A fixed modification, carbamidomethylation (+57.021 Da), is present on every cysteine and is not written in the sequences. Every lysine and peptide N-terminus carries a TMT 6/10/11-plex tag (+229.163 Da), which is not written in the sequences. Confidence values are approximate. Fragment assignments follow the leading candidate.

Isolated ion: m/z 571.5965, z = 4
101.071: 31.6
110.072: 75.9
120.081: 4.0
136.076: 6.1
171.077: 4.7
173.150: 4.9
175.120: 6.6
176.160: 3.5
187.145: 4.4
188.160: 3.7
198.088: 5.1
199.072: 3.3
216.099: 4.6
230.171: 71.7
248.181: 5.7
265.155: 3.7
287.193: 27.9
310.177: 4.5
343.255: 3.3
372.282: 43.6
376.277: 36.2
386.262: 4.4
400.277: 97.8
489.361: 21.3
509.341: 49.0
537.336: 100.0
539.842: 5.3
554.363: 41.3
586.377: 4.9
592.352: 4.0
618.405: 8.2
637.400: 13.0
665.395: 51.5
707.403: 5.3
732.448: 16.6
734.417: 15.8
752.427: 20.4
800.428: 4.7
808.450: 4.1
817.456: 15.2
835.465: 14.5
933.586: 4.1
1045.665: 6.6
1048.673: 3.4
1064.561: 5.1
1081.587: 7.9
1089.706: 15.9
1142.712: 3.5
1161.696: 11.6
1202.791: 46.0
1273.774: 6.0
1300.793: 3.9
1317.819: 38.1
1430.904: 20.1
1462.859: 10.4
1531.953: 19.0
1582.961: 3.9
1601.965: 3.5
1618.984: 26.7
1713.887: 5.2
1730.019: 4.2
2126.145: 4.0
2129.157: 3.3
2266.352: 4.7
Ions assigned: 101.071 [Imm-Q] | 110.072 [Imm-H] | 198.088 [int(QS-H2O)] | 216.099 [int(QS)] | 230.171 [intact tag] | 287.193 [b1] | 372.282 [a2] | 376.277 [y1] | 400.277 [b2] | 489.361 [y2] | 509.341 [a3] | 537.336 [b3] | 586.377 [int(DLK)] | 618.405 [y3] | 637.400 [a4] | 665.395 [b4] | 732.448 [y4] | 734.417 [b5-H2O] | 752.427 [b5] | 835.465 [b6-H2O] | 1064.561 [b8-NH3] | 1081.587 [b8] | 1089.706 [y5] | 1202.791 [y6] | 1300.793 [y7-NH3] | 1317.819 [y7] | 1430.904 [y8] | 1531.953 [y9] | 1601.965 [y10-NH3] | 1618.984 [y10] | 1730.019 [y11-NH3]
Call: GIHQSTIDLKNELK [near certain, 99%]
Chemical formula: C93[13C]12H178N23[15N]3O29
Error: +0.1 ppm
Intensity explained: 81%
Bonds covered: 13 of 13
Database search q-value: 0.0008
Source protein: E3 ubiquitin/ISG15 ligase TRIM25 (TRIM25, Q14258)

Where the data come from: Organism(s): Homo sapiens. Conditions of this sample: strain: iPSC line with NKX2-1 GFP and SFTPC tdTomato reporters; material: iPSC-derived alveolar epithelial type 2 cells; genotype: doxycycline-inducible KRAS G12D in AAVS1; extract: whole proteome; tmt mix: doxycycline vs vehicle. The sample was digested using trypsin. Spectra were acquired on Q Exactive HF-X. The peak lists were processed by MaxQuant, which moves fragments of known charge to their 1+ m/z.